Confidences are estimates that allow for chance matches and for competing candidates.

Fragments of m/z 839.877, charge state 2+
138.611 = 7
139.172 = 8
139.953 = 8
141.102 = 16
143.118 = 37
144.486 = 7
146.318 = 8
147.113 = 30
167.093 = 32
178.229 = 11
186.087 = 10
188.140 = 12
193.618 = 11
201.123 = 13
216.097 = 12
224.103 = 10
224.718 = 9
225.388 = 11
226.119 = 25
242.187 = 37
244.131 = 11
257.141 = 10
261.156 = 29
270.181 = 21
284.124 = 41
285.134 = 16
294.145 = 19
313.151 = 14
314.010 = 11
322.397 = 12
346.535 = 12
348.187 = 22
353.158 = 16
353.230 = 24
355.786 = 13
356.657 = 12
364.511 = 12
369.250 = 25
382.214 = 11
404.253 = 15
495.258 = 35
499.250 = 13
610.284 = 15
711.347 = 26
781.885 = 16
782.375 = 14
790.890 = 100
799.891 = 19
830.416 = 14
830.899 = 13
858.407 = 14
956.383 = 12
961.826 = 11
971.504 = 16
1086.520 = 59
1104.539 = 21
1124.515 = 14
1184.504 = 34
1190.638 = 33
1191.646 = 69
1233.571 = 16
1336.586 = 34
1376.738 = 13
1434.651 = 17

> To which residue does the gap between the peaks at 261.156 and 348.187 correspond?
Taking the difference yields 87.031, in agreement with serine (S), residue mass 87.032.

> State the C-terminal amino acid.
Lysine, symbol K.

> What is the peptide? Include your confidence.
RIT(+79.97)NDEFLDFSNK (0.99)

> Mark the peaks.
147.113 (y1); 261.156 (y2); 348.187 (y3); 495.258 (y4); 610.284 (y5); 956.383 (b7); 1184.504 (b9); 244.131 (y2-NH3); 353.230 (b3-H3PO4); 711.347 (b6-H3PO4); 858.407 (b7-H3PO4); 971.504 (b8-H3PO4); 1086.520 (b9-H3PO4); 1233.571 (b10-H3PO4); 1434.651 (b12-H3PO4); 790.890 (parent-H3PO4²⁺)

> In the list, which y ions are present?
y1, y2, y3, y4 and y5.

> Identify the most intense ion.
The ion at m/z 790.890 is parent-H3PO4²⁺, corresponding to the whole peptide after loss of phosphoric acid.